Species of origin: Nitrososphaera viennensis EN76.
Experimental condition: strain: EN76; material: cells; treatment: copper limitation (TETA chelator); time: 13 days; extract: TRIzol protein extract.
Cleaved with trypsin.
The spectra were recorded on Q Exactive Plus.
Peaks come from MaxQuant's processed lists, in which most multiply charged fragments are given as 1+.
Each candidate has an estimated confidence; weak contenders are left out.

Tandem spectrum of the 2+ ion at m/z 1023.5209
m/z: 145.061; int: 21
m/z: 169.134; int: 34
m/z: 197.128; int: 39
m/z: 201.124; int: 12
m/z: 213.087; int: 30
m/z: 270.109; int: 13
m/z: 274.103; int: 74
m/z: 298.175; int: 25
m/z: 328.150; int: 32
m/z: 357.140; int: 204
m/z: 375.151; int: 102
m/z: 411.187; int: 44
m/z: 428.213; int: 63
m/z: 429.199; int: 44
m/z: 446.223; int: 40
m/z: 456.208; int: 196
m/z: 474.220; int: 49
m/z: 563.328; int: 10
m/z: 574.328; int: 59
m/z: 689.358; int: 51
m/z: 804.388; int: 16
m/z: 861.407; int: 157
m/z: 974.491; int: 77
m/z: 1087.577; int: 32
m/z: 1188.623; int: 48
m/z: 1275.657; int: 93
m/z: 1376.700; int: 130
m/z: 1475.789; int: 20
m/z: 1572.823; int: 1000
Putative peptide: SGETVPVTSTLLGDDTGQIR (99%)
Mods: none
Chemical formula: C85H144N24O34
Calculated mass: 2045.0277 Da
Mass error: -0.2 ppm
Matched intensity: 91%
Backbone bonds with an ion: 13 of 19
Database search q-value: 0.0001
Protein match: RPA-like protein (NVIE_024700, A0A060HJJ6)
Organism: Nitrososphaera viennensis
Fragment annotation: b2 (145.061) | int VP-CO (169.134) | int VP (197.128) | int TV (201.124) | b3 (274.103) | int TVP (298.175) | b4-H2O (357.140) | b4 (375.151) | a5 (446.223) | b5-H2O (456.208) | b5 (474.220) | y5 (574.328) | y6 (689.358) | y7 (804.388) | y8 (861.407) | y9 (974.491) | y10 (1087.577) | y11 (1188.623) | y12 (1275.657) | y13 (1376.700) | y15 (1572.823)